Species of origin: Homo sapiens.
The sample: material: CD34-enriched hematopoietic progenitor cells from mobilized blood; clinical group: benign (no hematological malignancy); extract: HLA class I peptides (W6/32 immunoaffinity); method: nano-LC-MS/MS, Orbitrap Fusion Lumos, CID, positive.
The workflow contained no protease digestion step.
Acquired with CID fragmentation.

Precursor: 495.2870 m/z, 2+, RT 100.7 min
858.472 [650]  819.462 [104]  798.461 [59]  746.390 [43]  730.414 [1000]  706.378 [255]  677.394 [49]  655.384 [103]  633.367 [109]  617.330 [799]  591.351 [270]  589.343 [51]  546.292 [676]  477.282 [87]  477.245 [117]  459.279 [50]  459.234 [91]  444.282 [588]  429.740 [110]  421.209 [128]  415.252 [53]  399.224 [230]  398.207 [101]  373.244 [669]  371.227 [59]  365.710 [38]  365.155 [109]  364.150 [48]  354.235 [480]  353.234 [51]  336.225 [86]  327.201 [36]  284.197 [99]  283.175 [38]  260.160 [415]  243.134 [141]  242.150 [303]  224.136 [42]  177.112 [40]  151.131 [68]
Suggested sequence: GLIDFAIQL (99%)
Mods: none
Error: +0.1 ppm
Share of listed intensity explained: 74%
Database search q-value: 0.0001
Measured neutral mass: 988.559 Da
Order not fixed by the main ion series: G1-L2
Marked peaks:
| m/z | ion |
|---|---|
| 260.160 | y2 |
| 373.244 | y3 |
| 444.282 | y4 |
| 591.351 | y5 |
| 706.378 | y6 |
| 819.462 | y7 |
| 284.197 | b3 |
| 399.224 | b4 |
| 546.292 | b5 |
| 617.330 | b6 |
| 730.414 | b7 |
| 858.472 | b8 |
| 242.150 | y2-H2O |
| 243.134 | y2-NH3 |
| 371.227 | a4 |